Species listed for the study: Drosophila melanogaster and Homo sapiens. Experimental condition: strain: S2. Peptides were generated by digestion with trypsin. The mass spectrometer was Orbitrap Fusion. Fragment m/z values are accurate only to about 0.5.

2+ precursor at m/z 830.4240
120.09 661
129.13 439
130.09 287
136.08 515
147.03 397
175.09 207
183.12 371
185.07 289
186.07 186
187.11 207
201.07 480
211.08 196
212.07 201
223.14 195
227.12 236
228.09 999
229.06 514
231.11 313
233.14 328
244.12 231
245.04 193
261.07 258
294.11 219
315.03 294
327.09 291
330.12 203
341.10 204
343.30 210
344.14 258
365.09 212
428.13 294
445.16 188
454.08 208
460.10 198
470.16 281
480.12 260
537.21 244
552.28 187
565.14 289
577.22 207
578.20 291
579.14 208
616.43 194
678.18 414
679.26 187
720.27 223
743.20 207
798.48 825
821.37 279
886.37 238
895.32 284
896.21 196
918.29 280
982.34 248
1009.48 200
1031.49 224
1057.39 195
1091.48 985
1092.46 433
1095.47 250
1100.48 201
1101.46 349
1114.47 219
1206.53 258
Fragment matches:
ion	m/z
y1 +K	147.03
y2 +F	294.11
y3 +A	365.09
y4 +D	480.12
y8	982.34
y9 +I	1095.47
b2 +DA	187.11
b3 +Q	315.03
b4 +L	428.13
b5 +H	565.14
b6 +I	678.18
a5	537.21
p-H2O++	821.37
imm(F)	120.09
b6 isotope	679.26
Best match: DAQLHIIM(ox)IEDAFK
Probability correct: 99%
PTMs: oxidation on M8
Molecular formula: C74H118N18O23S
Calculated monoisotopic mass: 1658.8338 Da
Precursor mass error: -0.2 ppm
Backbone bonds with an ion: 9 of 13
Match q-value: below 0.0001
Protein match: Integrator complex subunit 2 (IntS2, Q9VX31)
Measured neutral mass: 1658.833 Da
Order taken from the database: D1-A2, I7-E10